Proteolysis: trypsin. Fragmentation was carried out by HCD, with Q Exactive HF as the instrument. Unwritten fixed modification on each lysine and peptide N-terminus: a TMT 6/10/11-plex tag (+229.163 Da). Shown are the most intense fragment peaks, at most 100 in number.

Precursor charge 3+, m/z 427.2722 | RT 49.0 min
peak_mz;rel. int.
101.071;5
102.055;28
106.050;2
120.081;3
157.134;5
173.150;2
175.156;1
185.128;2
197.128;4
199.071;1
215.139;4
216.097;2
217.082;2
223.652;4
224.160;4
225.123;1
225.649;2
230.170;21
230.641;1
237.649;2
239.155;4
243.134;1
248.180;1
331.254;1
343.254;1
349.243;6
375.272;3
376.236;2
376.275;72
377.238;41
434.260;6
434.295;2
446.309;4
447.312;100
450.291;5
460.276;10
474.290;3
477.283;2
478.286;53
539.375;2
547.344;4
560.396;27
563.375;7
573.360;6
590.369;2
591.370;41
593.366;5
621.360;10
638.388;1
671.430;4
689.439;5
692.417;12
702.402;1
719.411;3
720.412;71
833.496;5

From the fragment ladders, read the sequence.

The precursor at m/z 427.2722 with charge 3+ has a neutral mass of 1278.795 Da.

Series: y; read from: C-terminus; start: water plus a proton (19.018):
y1 376.275: +357.257 = K(+229.16)
y2 447.312: +71.037 = A
y3 560.396: +113.084 = L/I
y4 689.439: +129.043 = E
Subtracting the last y ion from MH+: 590.36 = a gap, not read here

The b ladder begins at 1.007 (a proton) and is read from the N-terminus:
b1 377.238: +376.231 = F with the terminal +229.16
b2 478.286: +101.048 = T
b3 591.370: +113.084 = L/I
b4 720.412: +129.042 = E
b5 833.496: +113.084 = L/I
From the last b ion up to MH+ less water: 428.30 = a gap (could be A + K(+229.16), in either order)

The sequence assigned to this spectrum is FTLELAK, and its computed mass is 1278.795 Da. The steps do not tell L from I, so the letters chosen there are not shown by the ladders.

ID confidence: almost certain
Peak identities:
y2	447.312
y1	376.275
b4	720.412
b2	478.286
b1	377.238
b3	591.370
immonium E	102.055
y3	560.396
tag ion	230.170
a4	692.417
b2-H2O	460.276
a3	563.375
a1	349.243
b3-H2O	573.360
internal LA-CO	157.134
a2	450.291
b5	833.496
y4	689.439
y4-H2O	671.430
internal TL-H2O	197.128
y2++	224.160
internal TL	215.139
immonium F	120.081
internal LA	185.128
internal LE	243.134
b4-H2O	702.402
internal LE-H2O	225.123